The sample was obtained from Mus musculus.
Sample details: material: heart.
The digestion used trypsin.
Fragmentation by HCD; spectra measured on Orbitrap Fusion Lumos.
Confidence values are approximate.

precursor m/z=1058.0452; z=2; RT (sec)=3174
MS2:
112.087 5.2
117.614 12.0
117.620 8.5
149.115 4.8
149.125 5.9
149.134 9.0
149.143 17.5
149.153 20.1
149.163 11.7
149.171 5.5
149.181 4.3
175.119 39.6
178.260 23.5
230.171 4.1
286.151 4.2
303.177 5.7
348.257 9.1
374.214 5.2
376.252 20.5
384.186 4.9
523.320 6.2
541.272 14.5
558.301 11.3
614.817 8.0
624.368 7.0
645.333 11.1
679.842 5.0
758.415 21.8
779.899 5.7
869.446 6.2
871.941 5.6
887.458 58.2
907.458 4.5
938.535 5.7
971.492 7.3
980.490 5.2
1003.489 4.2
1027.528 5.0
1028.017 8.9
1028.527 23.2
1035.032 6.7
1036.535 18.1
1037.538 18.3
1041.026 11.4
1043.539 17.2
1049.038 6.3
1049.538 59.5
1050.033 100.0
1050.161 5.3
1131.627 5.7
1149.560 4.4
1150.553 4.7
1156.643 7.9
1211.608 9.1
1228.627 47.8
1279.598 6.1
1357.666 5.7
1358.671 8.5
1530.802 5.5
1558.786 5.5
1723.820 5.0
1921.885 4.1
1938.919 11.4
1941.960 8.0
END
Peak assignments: 1050.03 = p-NH3++ 13C | 1049.54 = p-NH3++ | 887.46 = y8 | 1228.63 = b8 | 175.12 = y1 | 758.42 = y7 | 376.25 = b1 | 541.27 = y5-NH3 | 558.30 = y5 | 645.33 = y6 | 1211.61 = b8-NH3 | 348.26 = a1 | 1358.67 = b9 13C | 614.82 = b8++ | 624.37 = b3 | 1049.04 = p-H2O++ | 523.32 = b2 | 869.45 = y8-H2O | 303.18 = y2 | 1357.67 = b9 | 374.21 = y3 | 112.09 = Imm-R-NH3 | 384.19 = int PSAQ | 1149.56 = y10 | 286.15 = y2-NH3
Likeliest peptide: (+304.21)-AFTGREFDELSPSAQR [0.99]
Modifications: a TMTpro tag on the N-terminus | Error: +1.9 ppm | Protein: Sarcoplasmic/endoplasmic reticulum calcium ATPase 2 (Atp2a2, O55143)